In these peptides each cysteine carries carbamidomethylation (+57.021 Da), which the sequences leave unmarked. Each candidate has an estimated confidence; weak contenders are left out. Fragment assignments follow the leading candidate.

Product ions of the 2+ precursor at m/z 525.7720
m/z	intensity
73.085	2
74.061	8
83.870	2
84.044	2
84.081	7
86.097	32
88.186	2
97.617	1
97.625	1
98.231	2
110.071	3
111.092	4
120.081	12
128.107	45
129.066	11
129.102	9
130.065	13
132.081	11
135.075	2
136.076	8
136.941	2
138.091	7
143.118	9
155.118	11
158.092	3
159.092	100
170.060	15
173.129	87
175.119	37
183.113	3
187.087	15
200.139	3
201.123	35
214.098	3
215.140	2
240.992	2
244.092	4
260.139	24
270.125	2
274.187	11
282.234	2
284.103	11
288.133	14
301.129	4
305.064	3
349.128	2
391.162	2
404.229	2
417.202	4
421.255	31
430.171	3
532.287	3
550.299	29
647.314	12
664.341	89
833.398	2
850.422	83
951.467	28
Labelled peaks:
74.061	Imm-T
84.044	Imm-E-H2O
120.081	Imm-F
158.092	y(1)-NH3
159.092	Imm-W
173.129	a(2)
175.119	y(1)
183.113	b(2)-H2O
201.123	b(2)
244.092	NE internal
260.139	TW-CO internal
270.125	TW-H2O internal
274.187	y(2)
288.133	TW internal
301.129	WN internal
391.162	NEF internal
404.229	y(3)-NH3
417.202	y(6)-NH3 2+
421.255	y(3)
430.171	WNE internal
532.287	y(4)-H2O
550.299	y(4)
647.314	y(5)-NH3
664.341	y(5)
833.398	y(6)-NH3
850.422	y(6)
951.467	y(7)
Possible identities:
* VTWNEFVR, very strong, 99%
Modified residues: none | Molecular formula: C49H71N13O13 | Calculated mass: 1049.5294 Da | Error: +0.0 ppm | Explained intensity: 73% | Backbone bonds with an ion: 7 of 7 | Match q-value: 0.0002 | From protein: NmrA-like domain-containing protein (BJF96_g10301, A0AA44W7I1) | Position in protein: 212-219

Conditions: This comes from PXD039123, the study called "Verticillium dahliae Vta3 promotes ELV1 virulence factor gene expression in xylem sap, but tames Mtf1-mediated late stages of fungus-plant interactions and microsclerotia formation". Sampled organism(s): Verticillium dahliae JR2. The sample: strain: JR2; material: mycelium; medium: potato dextrose medium; time: 5 days growth; extract: GFP-Trap pull-down eluate. Digested with trypsin. Instrument used: Q Exactive HF. Multiply charged fragments may be listed at their singly charged m/z, since the data were charge-deconvoluted.